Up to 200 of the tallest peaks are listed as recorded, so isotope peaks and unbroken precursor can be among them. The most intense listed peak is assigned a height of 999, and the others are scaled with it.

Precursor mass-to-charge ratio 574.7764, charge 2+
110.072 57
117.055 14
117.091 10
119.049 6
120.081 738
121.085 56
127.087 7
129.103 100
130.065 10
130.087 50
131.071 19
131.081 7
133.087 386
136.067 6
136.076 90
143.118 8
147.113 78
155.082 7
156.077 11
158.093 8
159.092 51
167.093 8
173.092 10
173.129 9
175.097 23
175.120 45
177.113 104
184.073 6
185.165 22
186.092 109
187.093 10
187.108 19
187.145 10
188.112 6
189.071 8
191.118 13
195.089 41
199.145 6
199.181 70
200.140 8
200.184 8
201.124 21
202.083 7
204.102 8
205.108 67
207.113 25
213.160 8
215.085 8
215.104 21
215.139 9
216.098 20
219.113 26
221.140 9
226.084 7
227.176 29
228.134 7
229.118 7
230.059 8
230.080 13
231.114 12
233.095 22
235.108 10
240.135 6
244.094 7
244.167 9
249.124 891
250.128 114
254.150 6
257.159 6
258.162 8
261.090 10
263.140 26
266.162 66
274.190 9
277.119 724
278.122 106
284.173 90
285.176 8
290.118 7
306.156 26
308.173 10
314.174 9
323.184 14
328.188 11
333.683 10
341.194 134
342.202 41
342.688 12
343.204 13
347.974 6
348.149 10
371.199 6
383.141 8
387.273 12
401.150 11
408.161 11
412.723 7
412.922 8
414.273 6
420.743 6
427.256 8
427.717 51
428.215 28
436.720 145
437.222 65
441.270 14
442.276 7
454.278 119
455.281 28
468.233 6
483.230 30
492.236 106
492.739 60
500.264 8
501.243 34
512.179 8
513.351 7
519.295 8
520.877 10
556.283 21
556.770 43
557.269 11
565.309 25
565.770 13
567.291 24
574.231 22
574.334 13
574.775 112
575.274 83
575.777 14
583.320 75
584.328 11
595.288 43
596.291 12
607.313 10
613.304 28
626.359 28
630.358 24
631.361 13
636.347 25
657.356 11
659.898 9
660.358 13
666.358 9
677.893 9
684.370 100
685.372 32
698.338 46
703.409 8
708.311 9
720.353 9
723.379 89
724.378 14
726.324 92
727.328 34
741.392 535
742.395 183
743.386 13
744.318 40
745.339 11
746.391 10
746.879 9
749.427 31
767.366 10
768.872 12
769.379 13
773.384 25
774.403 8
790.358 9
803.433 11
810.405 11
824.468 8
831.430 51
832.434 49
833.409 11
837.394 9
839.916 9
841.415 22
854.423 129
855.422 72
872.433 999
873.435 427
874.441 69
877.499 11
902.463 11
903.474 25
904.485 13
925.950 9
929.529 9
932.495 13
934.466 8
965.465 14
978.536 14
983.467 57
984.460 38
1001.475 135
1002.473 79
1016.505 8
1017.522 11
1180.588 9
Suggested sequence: FEMGTELGHK (99%)
Mods: none
Chemical formula: C50H77N13O16S
Mass error: +4.4 ppm
Matched intensity: 71%
Backbone bonds with an ion: 9 of 9
Source protein: Antizyme inhibitor 2 (AZIN2, Q96A70)
Protein's organism: Homo sapiens
Measured neutral mass: 1147.538 Da
Order not shown by the fragments: none
Marked peaks: 147.113 y1, 284.173 y2, 341.194 y3, 454.278 y4, 583.320 y5, 684.370 y6, 342.688 y6^2, 741.392 y7, 371.199 y7^2, 872.433 y8, 436.720 y8^2, 1001.475 y9, 501.243 y9^2, 277.119 b2, 408.161 b3, 129.103 y1-H2O, 130.087 y1-NH3, 266.162 y2-H2O, 323.184 y3-H2O, 565.309 y5-H2O, 666.358 y6-H2O, 333.683 y6-H2O^2, 723.379 y7-H2O, 854.423 y8-H2O, 427.717 y8-H2O^2, 983.467 y9-H2O, 492.236 y9-H2O^2, 249.124 a2, 565.770 prec-H2O^2, 574.775 prec^2, 167.093 int(GH-CO), 189.071 int(MG), 195.089 int(GH), 233.095 int(EM-CO), 261.090 int(EM), 290.118 int(MGT), 308.173 int(LGH), 110.072 imm. H, 120.081 imm. F, 121.085 imm. F 13C, 250.128 a2 13C, 278.122 b2 13C, 285.176 y2 13C, 428.215 y8-H2O^2 13C, 437.222 y8^2 13C, 455.281 y4 13C, 492.739 y9-H2O^2 13C, 575.274 prec^2 13C, 575.777 prec^2 13C2, 584.328 y5 13C, 685.372 y6 13C, 724.378 y7-H2O 13C, 742.395 y7 13C, 855.422 y8-H2O 13C, 873.435 y8 13C, 874.441 y8 13C2, 1002.473 y9 13C

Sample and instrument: The sample is from Homo sapiens. Precursors were fragmented using HCD.